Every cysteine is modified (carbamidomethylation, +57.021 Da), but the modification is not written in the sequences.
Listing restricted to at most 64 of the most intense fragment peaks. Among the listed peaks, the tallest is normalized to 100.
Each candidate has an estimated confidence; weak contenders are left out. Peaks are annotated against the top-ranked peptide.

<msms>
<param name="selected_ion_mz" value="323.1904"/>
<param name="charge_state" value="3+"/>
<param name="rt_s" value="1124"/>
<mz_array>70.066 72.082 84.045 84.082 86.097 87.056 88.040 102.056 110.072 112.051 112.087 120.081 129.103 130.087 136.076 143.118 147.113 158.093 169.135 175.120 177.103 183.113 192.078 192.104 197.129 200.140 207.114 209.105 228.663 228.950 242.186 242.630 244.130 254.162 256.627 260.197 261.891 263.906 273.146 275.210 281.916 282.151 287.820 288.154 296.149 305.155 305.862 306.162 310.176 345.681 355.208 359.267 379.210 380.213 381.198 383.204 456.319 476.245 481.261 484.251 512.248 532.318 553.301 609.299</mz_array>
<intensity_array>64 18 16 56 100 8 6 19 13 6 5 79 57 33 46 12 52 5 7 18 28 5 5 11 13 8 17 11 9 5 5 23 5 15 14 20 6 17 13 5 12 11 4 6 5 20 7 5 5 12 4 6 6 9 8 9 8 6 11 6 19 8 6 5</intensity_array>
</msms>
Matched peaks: 147.113 [y1 +K], 260.197 [y2 +L], 359.267 [y3 +V], 456.319 [y4 +P], 228.663 [y4(2+)], 254.162 [b2 +PR], 383.204 [b3 +E], 192.104 [b3(2+)], 512.248 [b4 +E], 256.627 [b4(2+)], 609.299 [b5 +P], 305.155 [b5(2+)], 129.103 [y1-H2O], 130.087 [y1-NH3], 242.186 [y2-H2O], 296.149 [b5-H2O(2+)], 345.681 [b6-H2O(2+)], 355.208 [a3], 484.251 [a4], 169.135 [internal-PV-CO], 197.129 [internal-PV], 70.066 [immonium P], 72.082 [immonium V], 84.045 [immonium E-H2O], 84.082 [immonium K-NH3], 86.097 [immonium L/I], 102.056 [immonium E], 112.087 [immonium R-NH3]
Putative IDs:
* PREEPVLK (99%)
Precursor mass error: -0.5 ppm; Intensity explained: 58%; Bonds covered: 6 of 7; Protein: Histone-lysine N-methyltransferase NSD3 (NSD3, Q9BZ95); Position in protein: 238-245; Order taken from the database: P1-R2

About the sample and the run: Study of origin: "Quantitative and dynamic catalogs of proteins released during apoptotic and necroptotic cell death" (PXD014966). Sample organism: Homo sapiens. Conditions of this sample: treatment: vehicle (DMSO); time: 7 h; method: label-free. The peptides come from proteins digested with trypsin. Fragmentation | HCD.